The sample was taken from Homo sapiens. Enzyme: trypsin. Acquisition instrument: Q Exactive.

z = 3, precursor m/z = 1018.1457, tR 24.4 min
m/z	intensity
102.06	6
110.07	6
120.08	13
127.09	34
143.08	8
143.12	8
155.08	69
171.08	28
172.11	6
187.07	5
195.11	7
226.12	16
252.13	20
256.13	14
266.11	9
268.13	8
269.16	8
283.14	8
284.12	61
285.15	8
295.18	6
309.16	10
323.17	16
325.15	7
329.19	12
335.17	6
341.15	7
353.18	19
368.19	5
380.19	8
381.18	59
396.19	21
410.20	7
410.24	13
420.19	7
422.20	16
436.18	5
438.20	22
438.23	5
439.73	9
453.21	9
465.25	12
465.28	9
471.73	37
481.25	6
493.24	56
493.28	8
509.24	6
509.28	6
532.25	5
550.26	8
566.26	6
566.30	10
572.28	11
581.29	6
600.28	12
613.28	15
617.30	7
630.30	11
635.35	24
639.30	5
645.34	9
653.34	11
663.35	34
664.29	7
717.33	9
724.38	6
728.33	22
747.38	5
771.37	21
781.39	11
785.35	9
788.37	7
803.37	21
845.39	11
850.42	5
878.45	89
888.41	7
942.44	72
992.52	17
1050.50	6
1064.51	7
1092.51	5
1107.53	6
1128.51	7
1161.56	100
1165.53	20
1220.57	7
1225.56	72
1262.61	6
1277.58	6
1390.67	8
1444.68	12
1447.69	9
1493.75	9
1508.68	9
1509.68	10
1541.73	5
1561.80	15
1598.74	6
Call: GLP(ox)GPPGAP(ox)GPQGFQGPPGEPGEPGASGPM(ox)GPR (20%) / GLP(ox)GPPGAP(ox)GPQGFQGPPGEPGEPGASGP(ox)MGPR (15%)
Positional isomers that this scan does not fully resolve.
Neutral mass: 3051.415 Da
Assigned peaks under the best match: immonium E (102.06), immonium F (120.08), a2 (143.12), int. PGA (226.12), int. GPP (252.13), int. PGE-H2O (266.11), int. P(ox)GP (268.13), int. GPQ (283.14), int. PGE (284.12), int. GPPG (309.16), b4-H2O (323.17), y3 (329.19), int. GEPG (341.15), int. QGPP (380.19), int. PPGE (381.18), int. P(ox)GPQ (396.19), a5 (410.24), int. P(ox)GPPG (422.20), int. PGEPG (438.20), b5 (438.23), y10-CH4SO^2 (439.73), int. P(ox)GPQG (453.21), y10^2 (471.73), int. P(ox)GPPGA (493.24), y5-CH4SO (509.28), y6-CH4SO (566.30), y13-CH4SO^2 (581.29), int. P(ox)GPQGF (600.28), y13^2 (613.28), y6 (630.30), a8 (635.35), b8-H2O (645.34), y7-CH4SO (653.34), b8 (663.35), y7 (717.33), y17-CH4SO^2 (771.37), y9-CH4SO (781.39), y8 (788.37), y17^2 (803.37), y9 (845.39), y10-CH4SO (878.45), y10 (942.44), y12-CH4SO (1064.51), y12 (1128.51), y13-CH4SO (1161.56), y13 (1225.56), b14 (1262.61), b15 (1390.67), y16-CH4SO (1444.68), b16 (1447.69), y16 (1508.68), y16 isotope (1509.68), y17-CH4SO (1541.73)